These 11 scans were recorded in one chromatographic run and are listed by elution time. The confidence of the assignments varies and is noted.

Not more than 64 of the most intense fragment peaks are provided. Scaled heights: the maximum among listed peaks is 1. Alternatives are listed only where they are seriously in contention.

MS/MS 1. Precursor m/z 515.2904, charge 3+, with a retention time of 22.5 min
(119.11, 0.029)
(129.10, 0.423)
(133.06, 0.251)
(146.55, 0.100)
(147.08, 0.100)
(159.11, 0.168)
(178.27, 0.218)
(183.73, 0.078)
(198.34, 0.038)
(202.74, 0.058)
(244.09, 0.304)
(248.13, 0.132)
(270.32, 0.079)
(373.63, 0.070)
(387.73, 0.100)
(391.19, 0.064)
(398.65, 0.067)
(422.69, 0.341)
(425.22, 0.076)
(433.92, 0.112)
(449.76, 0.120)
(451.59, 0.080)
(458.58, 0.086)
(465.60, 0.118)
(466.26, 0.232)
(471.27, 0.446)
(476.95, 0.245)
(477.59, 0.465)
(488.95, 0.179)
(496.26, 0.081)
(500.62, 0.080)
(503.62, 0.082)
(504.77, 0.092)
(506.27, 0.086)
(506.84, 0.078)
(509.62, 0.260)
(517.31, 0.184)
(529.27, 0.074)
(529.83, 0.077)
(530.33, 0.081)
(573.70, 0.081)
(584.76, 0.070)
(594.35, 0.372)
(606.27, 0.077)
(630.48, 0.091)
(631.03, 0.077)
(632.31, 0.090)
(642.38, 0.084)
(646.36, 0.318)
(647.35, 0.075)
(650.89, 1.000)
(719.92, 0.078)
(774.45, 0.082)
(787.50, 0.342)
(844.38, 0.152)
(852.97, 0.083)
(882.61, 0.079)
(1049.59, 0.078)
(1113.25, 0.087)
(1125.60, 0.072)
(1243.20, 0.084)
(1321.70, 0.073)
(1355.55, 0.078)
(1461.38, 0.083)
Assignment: DQLERKKETQRL [0.98]
Modifications: none | Error: +1.0 ppm | Taxon: Homo sapiens | Neutral mass: 1542.849 Da
What each peak is:
- 650.89: y10^2+
- 594.35: y9^2+
- 646.36: y5
- 244.09: b2
- 509.62: precursor-NH3^3+
- 476.95: y11^3+
- 517.31: y4
- 449.76: b7^2+
- 387.73: y6^2+
- 642.38: y10-NH3^2+
- 774.45: y6
- 530.33: y8^2+ isotope
- 529.83: y8^2+

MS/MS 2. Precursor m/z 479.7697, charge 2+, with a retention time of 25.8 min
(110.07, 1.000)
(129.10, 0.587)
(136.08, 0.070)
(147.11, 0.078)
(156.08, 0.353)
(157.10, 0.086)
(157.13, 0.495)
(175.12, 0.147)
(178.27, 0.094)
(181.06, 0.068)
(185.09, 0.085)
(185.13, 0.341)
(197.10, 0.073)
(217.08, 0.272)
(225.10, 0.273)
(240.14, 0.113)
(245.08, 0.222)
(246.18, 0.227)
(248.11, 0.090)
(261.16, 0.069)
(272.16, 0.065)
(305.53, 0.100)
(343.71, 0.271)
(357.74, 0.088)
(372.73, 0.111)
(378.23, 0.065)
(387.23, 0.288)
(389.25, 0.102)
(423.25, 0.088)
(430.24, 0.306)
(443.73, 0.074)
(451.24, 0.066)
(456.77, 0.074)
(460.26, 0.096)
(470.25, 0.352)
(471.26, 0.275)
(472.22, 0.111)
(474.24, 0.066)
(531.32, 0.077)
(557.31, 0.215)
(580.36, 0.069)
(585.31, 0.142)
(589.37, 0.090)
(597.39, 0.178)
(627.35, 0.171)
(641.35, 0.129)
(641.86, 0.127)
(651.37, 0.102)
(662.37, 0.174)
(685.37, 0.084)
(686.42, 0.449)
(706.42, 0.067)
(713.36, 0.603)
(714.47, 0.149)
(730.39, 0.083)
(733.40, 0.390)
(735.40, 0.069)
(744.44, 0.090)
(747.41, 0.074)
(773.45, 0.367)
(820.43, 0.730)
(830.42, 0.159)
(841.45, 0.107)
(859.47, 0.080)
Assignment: DEARIQKV [0.65]
Neutral mass: 957.525 Da
What each peak is:
- 713.36: b6
- 471.26: precursor-NH3^2+
- 217.08: a2
- 246.18: y2
- 245.08: b2
- 557.31: a5
- 714.47: y6
- 585.31: b5
- 472.22: b4
- 841.45: b7
- 357.74: y6^2+
- 685.37: a6
Likely co-fragmented peptide: HSAMAVVSR (2+), giving y1 175.12, b2 225.10, y5 531.32, y6 662.37, y7 733.40, y8 820.43

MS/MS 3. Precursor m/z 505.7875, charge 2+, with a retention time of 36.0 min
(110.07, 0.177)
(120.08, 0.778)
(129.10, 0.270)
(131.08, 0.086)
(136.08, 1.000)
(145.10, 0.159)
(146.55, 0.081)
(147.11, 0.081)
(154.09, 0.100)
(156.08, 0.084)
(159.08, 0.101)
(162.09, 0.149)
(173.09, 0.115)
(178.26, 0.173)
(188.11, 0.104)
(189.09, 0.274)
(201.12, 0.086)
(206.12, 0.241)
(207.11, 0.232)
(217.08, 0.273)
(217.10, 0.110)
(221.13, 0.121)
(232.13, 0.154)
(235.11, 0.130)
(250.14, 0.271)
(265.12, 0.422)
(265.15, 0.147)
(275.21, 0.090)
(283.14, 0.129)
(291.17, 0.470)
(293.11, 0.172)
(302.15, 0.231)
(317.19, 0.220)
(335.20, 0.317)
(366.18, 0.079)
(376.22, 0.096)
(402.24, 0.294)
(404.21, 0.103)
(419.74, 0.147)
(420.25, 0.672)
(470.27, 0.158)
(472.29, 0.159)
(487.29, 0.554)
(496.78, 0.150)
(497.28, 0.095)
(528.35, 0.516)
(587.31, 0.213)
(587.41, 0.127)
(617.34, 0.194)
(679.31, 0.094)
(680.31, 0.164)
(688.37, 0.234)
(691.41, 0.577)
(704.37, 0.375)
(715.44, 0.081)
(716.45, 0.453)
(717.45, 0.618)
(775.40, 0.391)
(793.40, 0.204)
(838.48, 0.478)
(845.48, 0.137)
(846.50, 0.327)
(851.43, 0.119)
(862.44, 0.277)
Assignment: ATFYGPVKK [0.98]
Modifications: none | Error: +0.8 ppm | Taxon: Homo sapiens | Neutral mass: 1009.560 Da
What each peak is:
- 136.08: imm Y
- 120.08: imm F
- 691.41: y6
- 528.35: y5
- 838.48: y7
- 129.10: y1-H2O
- 302.15: b3-H2O
- 145.10: a2
- 470.27: y8^2+
- 496.78: precursor-H2O^2+
- 419.74: y7^2+
- 173.09: b2
- 497.28: precursor-NH3^2+
- 275.21: y2
- 147.11: y1

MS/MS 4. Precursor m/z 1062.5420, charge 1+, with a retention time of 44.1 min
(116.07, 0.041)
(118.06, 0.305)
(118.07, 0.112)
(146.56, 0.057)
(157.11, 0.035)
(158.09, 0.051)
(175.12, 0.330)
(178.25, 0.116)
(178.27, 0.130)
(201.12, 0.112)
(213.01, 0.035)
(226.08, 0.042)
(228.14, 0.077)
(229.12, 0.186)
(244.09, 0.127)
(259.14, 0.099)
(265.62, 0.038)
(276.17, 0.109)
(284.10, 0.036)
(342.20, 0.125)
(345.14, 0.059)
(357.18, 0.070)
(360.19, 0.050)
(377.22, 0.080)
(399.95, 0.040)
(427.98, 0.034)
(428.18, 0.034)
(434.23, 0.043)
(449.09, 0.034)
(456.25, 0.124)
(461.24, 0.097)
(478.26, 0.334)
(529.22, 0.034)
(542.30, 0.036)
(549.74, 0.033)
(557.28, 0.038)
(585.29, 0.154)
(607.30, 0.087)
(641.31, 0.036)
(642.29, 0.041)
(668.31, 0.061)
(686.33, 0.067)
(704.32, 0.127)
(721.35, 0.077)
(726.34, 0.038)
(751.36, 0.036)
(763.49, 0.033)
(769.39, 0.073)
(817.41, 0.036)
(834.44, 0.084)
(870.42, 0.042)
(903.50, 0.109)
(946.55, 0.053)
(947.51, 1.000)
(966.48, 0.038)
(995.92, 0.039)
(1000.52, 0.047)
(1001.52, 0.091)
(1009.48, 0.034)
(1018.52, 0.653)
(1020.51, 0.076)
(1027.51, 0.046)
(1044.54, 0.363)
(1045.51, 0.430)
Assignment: LDQEVTTTR [0.80]; or LDQVETTTR [0.15]
Neutral mass: 1061.535 Da
What each peak is (best match):
- 1045.51: precursor-NH3
- 1044.54: precursor-H2O
- 478.26: y4
- 175.12: y1
- 229.12: b2
- 585.29: b5
- 201.12: a2
- 276.17: y2
- 461.24: y4-NH3
- 834.44: y7
- 377.22: y3
- 769.39: b7-H2O
- 357.18: b3
- 686.33: b6
- 668.31: b6-H2O
- 870.42: b8-H2O
- 817.41: y7-NH3
- 157.11: y1-H2O

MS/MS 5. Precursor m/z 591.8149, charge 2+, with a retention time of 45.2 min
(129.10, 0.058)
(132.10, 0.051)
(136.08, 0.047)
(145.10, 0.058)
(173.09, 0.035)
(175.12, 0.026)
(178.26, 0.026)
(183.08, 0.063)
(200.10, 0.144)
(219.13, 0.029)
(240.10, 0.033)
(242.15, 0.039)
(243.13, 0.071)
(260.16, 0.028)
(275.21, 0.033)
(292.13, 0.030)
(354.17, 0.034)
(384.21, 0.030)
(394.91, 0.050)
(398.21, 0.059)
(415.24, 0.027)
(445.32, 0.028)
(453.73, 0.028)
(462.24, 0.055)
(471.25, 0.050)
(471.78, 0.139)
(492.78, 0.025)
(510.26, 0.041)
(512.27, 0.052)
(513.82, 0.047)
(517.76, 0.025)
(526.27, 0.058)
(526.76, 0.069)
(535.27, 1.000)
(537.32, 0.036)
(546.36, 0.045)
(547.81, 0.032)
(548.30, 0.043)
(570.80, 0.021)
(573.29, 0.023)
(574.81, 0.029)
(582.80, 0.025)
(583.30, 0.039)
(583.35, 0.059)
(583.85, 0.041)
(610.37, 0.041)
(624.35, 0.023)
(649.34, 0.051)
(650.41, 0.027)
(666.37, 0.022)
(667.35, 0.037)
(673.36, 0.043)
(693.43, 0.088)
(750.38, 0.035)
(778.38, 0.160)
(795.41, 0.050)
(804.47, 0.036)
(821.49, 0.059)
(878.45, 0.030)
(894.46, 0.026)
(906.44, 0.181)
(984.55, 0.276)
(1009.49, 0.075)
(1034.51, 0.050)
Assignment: (-17.03)-QELRREQQL [0.98]
Modifications: cyclisation to pyroglutamate on the N-terminus | Error: -0.0 ppm | Neutral mass: 1181.615 Da
What each peak is:
- 906.44: b7-NH3
- 778.38: b6-NH3
- 471.78: y7^2+
- 243.13: y2-NH3
- 398.21: b6^2+
- 526.27: b8^2+
- 462.24: b7^2+
- 649.34: b5-NH3
- 132.10: y1
- 1034.51: b8-NH3
- 795.41: b6
- 673.36: y5
- 510.26: b4
- 242.15: y2-H2O
- 583.30: precursor-NH3^2+
- 354.17: b3
- 260.16: y2
- 453.73: b7-NH3^2+
- 415.24: y6^2+
- 517.76: b8-NH3^2+
- 582.80: precursor-H2O^2+
- 666.37: b5

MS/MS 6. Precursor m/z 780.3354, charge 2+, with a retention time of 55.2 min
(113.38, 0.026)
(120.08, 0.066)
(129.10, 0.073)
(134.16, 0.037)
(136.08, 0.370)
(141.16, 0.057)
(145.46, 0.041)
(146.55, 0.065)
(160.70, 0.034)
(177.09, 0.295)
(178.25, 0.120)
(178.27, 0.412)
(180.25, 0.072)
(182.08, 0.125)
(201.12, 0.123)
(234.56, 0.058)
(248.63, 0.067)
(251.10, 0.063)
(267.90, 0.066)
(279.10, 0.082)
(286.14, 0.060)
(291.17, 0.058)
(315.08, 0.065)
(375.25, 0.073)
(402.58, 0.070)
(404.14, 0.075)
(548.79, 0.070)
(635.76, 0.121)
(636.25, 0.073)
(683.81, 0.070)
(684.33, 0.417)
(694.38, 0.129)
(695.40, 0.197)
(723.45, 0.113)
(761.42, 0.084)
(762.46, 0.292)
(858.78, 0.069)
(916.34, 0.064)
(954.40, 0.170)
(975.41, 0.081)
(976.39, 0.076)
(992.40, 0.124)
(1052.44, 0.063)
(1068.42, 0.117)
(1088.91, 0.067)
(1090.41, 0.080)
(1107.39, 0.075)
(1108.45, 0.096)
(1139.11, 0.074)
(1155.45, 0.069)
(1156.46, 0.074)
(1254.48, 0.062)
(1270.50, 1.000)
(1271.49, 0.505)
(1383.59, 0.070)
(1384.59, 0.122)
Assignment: YDQERFDNSDLSA [0.90]
Modifications: none | Error: +1.7 ppm | Taxon: Homo sapiens | Neutral mass: 1558.656 Da
What each peak is:
- 1270.50: b10
- 136.08: imm Y
- 177.09: y2
- 954.40: b7
- 635.76: b10^2+
- 1068.42: b8
- 279.10: b2
- 1383.59: b11
- 1155.45: b9
- 120.08: imm F
- 251.10: a2

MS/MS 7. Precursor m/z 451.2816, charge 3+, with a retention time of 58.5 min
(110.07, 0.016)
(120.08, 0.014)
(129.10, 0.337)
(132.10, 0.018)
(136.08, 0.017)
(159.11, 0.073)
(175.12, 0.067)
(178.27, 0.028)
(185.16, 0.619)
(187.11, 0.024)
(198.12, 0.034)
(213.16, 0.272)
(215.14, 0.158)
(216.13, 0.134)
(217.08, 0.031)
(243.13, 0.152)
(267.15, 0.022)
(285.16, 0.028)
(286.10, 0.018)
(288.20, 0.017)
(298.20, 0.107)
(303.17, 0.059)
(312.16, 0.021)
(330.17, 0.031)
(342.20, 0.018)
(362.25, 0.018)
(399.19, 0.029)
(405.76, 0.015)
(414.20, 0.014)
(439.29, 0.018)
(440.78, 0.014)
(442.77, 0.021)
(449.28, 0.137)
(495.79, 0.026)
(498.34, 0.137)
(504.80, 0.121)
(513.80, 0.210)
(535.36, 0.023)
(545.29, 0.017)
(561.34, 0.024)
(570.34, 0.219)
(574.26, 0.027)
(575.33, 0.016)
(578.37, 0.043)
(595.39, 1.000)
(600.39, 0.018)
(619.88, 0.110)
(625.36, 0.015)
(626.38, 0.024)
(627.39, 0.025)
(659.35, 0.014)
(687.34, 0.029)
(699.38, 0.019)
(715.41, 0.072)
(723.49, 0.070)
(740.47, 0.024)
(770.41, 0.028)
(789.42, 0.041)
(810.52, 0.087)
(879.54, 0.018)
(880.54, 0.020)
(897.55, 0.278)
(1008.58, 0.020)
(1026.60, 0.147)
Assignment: unidentified
Neutral mass: 1350.823 Da

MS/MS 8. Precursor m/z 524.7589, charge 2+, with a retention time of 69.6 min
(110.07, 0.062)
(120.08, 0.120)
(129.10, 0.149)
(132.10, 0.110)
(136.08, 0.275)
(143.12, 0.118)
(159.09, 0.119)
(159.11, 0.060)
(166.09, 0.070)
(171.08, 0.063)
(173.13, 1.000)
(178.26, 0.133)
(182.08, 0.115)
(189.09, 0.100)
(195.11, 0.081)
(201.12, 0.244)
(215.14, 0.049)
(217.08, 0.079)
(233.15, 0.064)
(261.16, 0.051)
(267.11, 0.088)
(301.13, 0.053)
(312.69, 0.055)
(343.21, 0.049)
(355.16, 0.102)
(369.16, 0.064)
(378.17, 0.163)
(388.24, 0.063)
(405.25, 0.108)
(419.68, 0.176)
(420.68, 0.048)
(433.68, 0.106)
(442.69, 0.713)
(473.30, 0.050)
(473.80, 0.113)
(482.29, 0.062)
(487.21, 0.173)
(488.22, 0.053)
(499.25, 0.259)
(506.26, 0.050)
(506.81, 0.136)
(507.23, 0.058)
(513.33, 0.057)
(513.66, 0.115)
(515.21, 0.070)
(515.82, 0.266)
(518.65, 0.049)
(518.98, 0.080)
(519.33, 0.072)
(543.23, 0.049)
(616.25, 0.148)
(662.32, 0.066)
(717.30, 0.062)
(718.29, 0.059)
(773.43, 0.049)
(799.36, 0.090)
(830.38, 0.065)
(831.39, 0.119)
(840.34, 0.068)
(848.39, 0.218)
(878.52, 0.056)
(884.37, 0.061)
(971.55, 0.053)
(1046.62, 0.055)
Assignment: TVWYHETL [0.90]
Modifications: none | Error: +0.7 ppm | Taxon: Homo sapiens | Neutral mass: 1047.503 Da
What each peak is:
- 173.13: a2
- 136.08: imm Y
- 499.25: y4
- 201.12: b2
- 848.39: y6
- 487.21: int. WYH
- 616.25: int. WYHE
- 159.09: imm W
- 132.10: y1
- 662.32: y5
- 830.38: y6-H2O
- 233.15: y2
- 110.07: imm H
- 215.14: y2-H2O

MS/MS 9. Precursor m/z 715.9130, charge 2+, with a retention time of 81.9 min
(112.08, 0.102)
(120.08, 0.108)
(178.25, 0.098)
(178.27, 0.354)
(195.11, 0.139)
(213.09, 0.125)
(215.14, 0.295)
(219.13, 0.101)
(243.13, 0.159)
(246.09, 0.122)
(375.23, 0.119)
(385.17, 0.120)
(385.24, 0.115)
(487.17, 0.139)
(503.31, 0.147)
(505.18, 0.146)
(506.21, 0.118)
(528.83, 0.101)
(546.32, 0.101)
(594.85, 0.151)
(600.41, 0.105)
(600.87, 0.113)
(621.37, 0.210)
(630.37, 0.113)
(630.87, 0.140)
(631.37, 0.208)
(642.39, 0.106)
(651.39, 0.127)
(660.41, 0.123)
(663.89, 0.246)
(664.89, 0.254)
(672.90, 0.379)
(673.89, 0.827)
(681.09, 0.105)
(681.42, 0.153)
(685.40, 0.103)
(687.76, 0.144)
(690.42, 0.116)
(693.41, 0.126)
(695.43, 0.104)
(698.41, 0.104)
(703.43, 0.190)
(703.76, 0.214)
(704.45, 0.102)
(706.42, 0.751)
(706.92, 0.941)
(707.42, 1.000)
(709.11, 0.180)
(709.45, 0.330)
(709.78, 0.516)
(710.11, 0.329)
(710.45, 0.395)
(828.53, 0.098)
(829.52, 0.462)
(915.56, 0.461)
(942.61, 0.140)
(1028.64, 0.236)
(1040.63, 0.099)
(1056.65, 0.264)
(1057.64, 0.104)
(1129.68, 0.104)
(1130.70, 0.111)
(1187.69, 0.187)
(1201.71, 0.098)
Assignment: ETATLSDIKALIR [0.90]
Modifications: none | Error: -1.8 ppm | Taxon: Homo sapiens | Neutral mass: 1429.811 Da
What each peak is:
- 915.56: y8
- 1028.64: y9
- 651.39: y12^2+
- 213.09: b2-H2O
- 385.17: b4-H2O
- 600.87: y11^2+
- 642.39: y12-H2O^2+
- 600.41: y5
- 1129.68: y10
- 828.53: y7

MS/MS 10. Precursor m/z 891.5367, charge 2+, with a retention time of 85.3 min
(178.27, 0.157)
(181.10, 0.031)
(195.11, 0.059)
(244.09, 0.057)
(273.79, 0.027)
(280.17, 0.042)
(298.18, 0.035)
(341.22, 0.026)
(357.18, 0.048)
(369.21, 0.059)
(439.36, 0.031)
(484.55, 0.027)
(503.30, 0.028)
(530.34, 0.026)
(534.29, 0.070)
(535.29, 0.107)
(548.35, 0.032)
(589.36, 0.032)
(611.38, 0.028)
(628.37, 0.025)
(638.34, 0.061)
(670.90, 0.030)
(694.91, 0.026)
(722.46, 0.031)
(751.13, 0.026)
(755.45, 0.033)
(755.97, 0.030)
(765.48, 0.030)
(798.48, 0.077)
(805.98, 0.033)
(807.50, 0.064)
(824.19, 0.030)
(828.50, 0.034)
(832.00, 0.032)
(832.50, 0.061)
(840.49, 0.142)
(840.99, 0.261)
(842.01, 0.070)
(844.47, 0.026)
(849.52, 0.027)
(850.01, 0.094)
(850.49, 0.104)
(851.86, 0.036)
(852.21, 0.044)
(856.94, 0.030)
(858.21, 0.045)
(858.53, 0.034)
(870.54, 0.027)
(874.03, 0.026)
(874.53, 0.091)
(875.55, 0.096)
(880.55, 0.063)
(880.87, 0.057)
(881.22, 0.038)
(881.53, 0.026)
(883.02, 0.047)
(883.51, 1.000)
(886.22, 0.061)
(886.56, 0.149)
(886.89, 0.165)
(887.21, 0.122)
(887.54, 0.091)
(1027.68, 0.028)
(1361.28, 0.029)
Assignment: not identified
Neutral mass: 1781.059 Da

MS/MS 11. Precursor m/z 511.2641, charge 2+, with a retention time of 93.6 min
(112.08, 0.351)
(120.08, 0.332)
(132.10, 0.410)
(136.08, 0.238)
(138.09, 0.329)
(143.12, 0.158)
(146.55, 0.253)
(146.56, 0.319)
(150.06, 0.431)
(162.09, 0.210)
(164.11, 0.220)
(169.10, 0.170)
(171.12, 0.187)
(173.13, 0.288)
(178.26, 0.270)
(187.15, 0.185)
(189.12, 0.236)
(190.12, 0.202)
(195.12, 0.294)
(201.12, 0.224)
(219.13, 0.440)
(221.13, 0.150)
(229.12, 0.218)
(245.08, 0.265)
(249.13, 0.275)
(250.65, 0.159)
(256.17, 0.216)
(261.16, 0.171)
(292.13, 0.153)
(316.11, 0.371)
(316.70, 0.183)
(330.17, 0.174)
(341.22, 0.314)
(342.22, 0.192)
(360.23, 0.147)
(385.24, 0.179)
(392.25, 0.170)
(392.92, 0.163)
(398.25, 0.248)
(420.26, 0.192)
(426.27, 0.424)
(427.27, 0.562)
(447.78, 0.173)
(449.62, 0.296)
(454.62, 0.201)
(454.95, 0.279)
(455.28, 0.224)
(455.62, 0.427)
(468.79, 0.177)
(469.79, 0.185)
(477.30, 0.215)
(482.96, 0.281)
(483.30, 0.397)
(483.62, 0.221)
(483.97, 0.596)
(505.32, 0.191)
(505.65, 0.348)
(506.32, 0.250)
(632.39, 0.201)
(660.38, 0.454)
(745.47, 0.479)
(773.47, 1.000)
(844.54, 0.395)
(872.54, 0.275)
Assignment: no reliable match
Neutral mass: 1020.514 Da

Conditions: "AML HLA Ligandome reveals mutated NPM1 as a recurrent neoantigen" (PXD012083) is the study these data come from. The origin of the sample is Homo sapiens. Experimental condition: clinical group: acute myeloid leukemia; extract: HLA-bound peptides (immunoprecipitation). A protease was not used on the sample before the peptides were measured. Note that fragmentation was by HCD.